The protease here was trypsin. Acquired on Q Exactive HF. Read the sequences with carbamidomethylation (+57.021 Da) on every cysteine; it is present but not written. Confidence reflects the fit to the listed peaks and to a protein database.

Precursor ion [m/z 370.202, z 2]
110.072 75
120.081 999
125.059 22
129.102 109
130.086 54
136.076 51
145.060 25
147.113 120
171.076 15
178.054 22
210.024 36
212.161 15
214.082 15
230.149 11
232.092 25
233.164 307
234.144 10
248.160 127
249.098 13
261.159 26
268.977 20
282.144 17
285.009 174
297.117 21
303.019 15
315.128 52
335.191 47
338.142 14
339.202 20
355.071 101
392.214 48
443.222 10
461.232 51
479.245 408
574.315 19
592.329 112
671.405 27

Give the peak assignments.
120.08 (imm(F)); 129.10 (y1-H2O); 130.09 (y1-NH3); 145.06 (SG internal); 147.11 (y1); 214.08 (SGS-H2O internal); 230.15 (y2-H2O); 232.09 (SGS internal); 233.16 (a2); 248.16 (y2); 261.16 (b2); 335.19 (y3); 392.21 (y4); 461.23 (y5-H2O); 479.25 (y5); 574.32 (y6-H2O); 592.33 (y6)

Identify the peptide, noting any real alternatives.
FLSGSTK, probability 99%